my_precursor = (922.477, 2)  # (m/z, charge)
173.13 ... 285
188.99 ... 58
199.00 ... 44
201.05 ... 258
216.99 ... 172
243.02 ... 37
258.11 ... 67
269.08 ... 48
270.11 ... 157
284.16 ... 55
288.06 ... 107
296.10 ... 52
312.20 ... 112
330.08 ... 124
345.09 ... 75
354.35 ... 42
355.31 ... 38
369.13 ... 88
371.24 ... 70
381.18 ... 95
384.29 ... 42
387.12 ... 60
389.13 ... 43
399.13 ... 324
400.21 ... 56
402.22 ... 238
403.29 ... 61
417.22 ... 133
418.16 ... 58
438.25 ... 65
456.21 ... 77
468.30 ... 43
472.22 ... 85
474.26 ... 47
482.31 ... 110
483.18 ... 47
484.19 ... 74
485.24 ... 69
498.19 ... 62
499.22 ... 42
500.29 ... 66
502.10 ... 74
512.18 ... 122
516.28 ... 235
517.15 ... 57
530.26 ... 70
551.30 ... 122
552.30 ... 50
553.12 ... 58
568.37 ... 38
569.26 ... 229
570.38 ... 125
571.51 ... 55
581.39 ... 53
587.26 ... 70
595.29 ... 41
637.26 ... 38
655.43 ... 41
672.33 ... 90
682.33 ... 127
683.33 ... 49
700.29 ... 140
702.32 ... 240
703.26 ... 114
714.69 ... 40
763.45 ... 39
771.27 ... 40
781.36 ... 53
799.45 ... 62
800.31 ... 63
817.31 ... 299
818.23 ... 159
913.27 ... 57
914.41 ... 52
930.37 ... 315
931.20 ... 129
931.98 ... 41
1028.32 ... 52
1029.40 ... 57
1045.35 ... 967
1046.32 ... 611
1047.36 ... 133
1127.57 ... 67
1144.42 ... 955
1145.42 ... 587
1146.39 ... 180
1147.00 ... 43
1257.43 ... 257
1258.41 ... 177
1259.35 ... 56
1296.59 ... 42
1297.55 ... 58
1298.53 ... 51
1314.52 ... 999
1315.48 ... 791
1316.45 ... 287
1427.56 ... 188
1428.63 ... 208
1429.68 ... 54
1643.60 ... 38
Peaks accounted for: 345.09 -> y3+, 402.22 -> y4+, 516.28 -> y5+, 702.32 -> y6+, 817.31 -> y7+, 930.37 -> y8+, 1045.35 -> y9+, 1144.42 -> y10+, 1257.43 -> y11+, 1314.52 -> y12+, 1427.56 -> y13+, 1643.60 -> y15+, 201.05 -> b2+, 288.06 -> b3+, 417.22 -> b4+, 530.26 -> b5+, 587.26 -> b6+, 700.29 -> b7+, 799.45 -> b8+, 498.19 -> y5-H2O+, 800.31 -> y7-NH3+, 1028.32 -> y9-NH3+, 1127.57 -> y10-NH3+, 1296.59 -> y12-H2O+, 1297.55 -> y12-NH3+, 270.11 -> b3-H2O+, 399.13 -> b4-H2O+, 512.18 -> b5-H2O+, 569.26 -> b6-H2O+, 682.33 -> b7-H2O+, 781.36 -> b8-H2O+, 173.13 -> a2+, 389.13 -> a4+, 502.10 -> a5+, 672.33 -> a7+, 400.21 -> b4-H2O+ M+1, 403.29 -> y4+ M+1, 517.15 -> y5+ M+1, 683.33 -> b7-H2O+ M+1, 703.26 -> y6+ M+1, 818.23 -> y7+ M+1, 931.20 -> y8+ M+1, 1046.32 -> y9+ M+1, 1145.42 -> y10+ M+1, 1258.41 -> y11+ M+1, 1298.53 -> y12-NH3+ M+1, 1315.48 -> y12+ M+1, 1428.63 -> y13+ M+1
Best match: SLSELGLVDIDWNGPTK (0.99)
Modified residues: none; Elemental formula: C82H130N20O28; Theoretical neutral mass: 1842.9363 Da; From protein: Copper amine oxidase-like N-terminal domain-containing protein (HMPREF0389_01489, D6GTQ0); Residues: 68-84; Protein's organism: Filifactor alocis

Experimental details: Sample from Filifactor alocis. Recorded for this sample: material: cells; medium: fastidious anaerobe agar; time: 3 days; extract: tryptic digest (PreOmics iST). The proteins had been digested by trypsin. Fragmentation was carried out by HCD, with Orbitrap Fusion as the instrument. The fragment scans are low resolution (about ±0.5 m/z).